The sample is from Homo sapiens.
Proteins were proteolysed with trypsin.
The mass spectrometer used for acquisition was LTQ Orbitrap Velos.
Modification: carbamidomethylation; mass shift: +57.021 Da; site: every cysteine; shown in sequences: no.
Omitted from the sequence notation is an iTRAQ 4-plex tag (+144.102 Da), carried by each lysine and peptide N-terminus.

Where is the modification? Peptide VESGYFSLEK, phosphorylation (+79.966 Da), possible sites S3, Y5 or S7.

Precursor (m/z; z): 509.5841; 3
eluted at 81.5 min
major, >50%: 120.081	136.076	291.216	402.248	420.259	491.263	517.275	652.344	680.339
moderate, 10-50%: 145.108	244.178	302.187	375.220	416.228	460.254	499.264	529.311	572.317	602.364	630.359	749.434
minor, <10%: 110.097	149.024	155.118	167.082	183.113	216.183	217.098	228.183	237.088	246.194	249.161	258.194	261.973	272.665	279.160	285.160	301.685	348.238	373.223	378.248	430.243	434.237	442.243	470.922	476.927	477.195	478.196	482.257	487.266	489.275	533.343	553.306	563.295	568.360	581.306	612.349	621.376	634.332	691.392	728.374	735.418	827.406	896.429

The ion evidence from b(5)+ at 680.339 and b(6)+ at 827.406 matches a modified S7 and not a modification on Y5. Placement on S7 fits b(3)+ at 460.254, b(4)+ at 517.275 and b(5)+ at 680.339; placement on S3 does not. S7 is the site: VESGYFS(ph)LEK.

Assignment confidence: 99%
Assignments:
m/z 120.081: imm. F
m/z 136.076: imm. Y
m/z 145.108: intact tag
m/z 216.183: a(1)+
m/z 244.178: b(1)+
m/z 291.216: y(1)+
m/z 301.685: y(4)-H3PO4++
m/z 373.223: b(2)+
m/z 375.220: y(5)-H3PO4++
m/z 402.248: y(2)-H2O+
m/z 420.259: y(2)+
m/z 442.243: b(3)-H2O+
m/z 460.254: b(3)+
m/z 476.927: precursor-H3PO4+++
m/z 499.264: b(4)-H2O+
m/z 517.275: b(4)+
m/z 533.343: y(3)+
m/z 602.364: y(4)-H3PO4+
m/z 652.344: a(5)+
m/z 680.339: b(5)+
m/z 749.434: y(5)-H3PO4+
m/z 827.406: b(6)+
m/z 896.429: b(7)-H3PO4+